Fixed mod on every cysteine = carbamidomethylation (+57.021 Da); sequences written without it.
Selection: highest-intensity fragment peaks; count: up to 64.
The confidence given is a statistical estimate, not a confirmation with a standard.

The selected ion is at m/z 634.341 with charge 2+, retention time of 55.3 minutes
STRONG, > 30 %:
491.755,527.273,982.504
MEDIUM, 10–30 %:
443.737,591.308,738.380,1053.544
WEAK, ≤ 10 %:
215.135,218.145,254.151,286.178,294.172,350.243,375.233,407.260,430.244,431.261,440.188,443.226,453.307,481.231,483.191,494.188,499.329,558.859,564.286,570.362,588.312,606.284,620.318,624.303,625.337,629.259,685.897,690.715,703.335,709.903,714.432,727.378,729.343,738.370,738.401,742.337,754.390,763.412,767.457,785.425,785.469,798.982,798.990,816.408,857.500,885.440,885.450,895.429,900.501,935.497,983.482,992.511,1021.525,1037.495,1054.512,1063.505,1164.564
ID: TLAPFFTDLSR (near certain, 99%)
Theoretical neutral mass: 1266.6608 Da
Matched intensity: 53%
Source protein: CorA-like Mg2+ transporter protein (NEF87_003177, A0ABY6HTP0)
Protein's organism: Candidatus Lokiarchaeum
Neutral mass: 1266.667 Da
Order not fixed by the main ion series: T1-L2, T7-D8, L9-R11
Peak annotations: y8 = 982.504 | y9(2+) = 527.273 | y8(2+) = 491.755 | y6 = 738.380 | y9 = 1053.544 | y5 = 591.308 | y7 = 885.450 | b3 = 286.178 | y7(2+) = 443.226 | b2 = 215.135 | y3 = 375.233 | precursor-18(2+) = 625.337

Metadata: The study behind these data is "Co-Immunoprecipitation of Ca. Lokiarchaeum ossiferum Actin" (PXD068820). Species: Candidatus Lokiarchaeum ossiferum. The enzyme used for digestion was trypsin. Instrument used: timsTOF HT.